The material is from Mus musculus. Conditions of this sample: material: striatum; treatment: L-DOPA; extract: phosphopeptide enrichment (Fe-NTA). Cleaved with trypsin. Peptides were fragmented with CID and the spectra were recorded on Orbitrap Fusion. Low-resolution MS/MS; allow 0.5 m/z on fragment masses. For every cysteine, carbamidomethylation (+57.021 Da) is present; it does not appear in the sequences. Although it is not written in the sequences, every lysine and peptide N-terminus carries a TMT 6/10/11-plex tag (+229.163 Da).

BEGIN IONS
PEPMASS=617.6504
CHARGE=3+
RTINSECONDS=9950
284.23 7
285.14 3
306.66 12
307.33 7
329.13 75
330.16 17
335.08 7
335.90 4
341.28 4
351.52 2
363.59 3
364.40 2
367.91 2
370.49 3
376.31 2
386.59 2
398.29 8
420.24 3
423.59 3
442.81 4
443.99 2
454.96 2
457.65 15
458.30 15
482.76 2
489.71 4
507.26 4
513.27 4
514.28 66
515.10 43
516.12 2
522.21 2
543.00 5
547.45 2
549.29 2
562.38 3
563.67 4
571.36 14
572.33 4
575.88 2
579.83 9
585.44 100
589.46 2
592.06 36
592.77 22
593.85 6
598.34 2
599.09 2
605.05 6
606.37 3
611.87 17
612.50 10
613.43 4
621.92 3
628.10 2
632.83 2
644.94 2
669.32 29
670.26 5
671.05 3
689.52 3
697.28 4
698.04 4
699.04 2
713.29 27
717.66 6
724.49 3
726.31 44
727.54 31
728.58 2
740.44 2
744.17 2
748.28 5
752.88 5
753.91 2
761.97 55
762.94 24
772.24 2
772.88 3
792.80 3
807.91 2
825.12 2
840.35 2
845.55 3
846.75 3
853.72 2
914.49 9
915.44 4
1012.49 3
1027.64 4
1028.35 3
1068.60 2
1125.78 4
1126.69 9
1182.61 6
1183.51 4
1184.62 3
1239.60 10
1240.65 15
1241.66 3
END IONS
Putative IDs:
* LLGGFQS(ph)LGGPGEPGR (almost certain)
Elemental formula: C76[13C]4H129N21[15N]O26P | Calculated monoisotopic mass: 1849.9291 Da | Mass error: +0.2 ppm | Matched intensity: 61% | Cleavages seen: 8 of 15 | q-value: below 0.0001 | Source protein: Ankyrin repeat domain 34A (Ankrd34a, B2RW11) | Species: Mus musculus | Residues whose order the peaks leave open: L1-G3, G4-Q6, P11-G12, P14-R16
Ion assignments:
- y6^2, 306.66
- y3, 329.13
- y9^2, 420.24
- y4, 458.30
- b3, 513.27
- b8-H3PO4^2, 514.28
- b10-H3PO4^2, 571.36
- precursor-H3PO4^3, 585.44
- b9^2, 592.06
- y12-H3PO4^2, 592.77
- y6, 612.50
- y6 isotope, 613.43
- y7, 669.32
- y7 isotope, 670.26
- b13-H3PO4^2, 713.29
- y8, 726.31
- b13^2, 761.97
- b6, 845.55
- b7-H3PO4, 914.49
- b7-H3PO4 isotope, 915.44
- b7, 1012.49
- b8-H3PO4, 1027.64
- b9, 1182.61
- b10, 1239.60
- y13-H3PO4, 1240.65
- y13-H3PO4 isotope, 1241.66